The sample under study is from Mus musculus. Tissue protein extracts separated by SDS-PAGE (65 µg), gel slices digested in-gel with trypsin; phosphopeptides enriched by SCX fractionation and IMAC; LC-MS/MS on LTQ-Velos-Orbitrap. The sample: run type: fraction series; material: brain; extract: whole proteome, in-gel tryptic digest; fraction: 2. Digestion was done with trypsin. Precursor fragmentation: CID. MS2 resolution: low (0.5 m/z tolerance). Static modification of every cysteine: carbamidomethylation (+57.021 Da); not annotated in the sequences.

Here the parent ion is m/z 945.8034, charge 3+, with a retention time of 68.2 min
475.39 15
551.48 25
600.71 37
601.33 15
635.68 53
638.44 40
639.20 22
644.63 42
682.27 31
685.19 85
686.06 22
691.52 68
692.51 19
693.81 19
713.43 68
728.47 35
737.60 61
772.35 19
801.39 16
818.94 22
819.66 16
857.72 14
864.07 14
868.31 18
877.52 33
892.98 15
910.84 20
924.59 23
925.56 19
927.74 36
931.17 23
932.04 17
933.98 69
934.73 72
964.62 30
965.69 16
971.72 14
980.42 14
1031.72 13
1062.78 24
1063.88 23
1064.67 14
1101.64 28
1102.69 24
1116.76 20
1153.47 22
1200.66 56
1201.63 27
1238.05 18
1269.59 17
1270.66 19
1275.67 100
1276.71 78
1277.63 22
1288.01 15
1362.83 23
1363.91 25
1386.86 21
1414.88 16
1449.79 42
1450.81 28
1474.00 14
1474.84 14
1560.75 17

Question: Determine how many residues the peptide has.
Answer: The peptide has 29 residues.

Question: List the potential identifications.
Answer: {"APGESSAISMGIVSVSSPDVSSVSELTNK": "firm, 99%"}

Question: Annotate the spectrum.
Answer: y12 = 1275.67; b15-H2O++ = 685.19; y12 M+1 = 1276.71; b8 = 713.43; y6 = 691.52; b16++ = 737.60; b13 = 1200.66; b14-H2O++ = 635.68; b14++ = 644.63; y14 = 1449.79; y12++ = 638.44; b20-H2O++ = 927.74; b16-H2O++ = 728.47; y8 = 877.52; y9 = 964.62; b12 = 1101.64; y14 M+1 = 1450.81; b13 M+1 = 1201.63; b12 M+1 = 1102.69; y18++ = 924.59; y13 = 1362.83; b15 = 1386.86; b24++ = 1116.76; y6 M+1 = 692.51; b15++ = 693.81; y17++ = 868.31; b17 = 1560.75; y9 M+1 = 965.69; y4 = 475.39

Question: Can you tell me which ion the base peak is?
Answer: It is y12 at m/z 1275.67: the last 12 residues (PDVSSVSELTNK), charge 1+.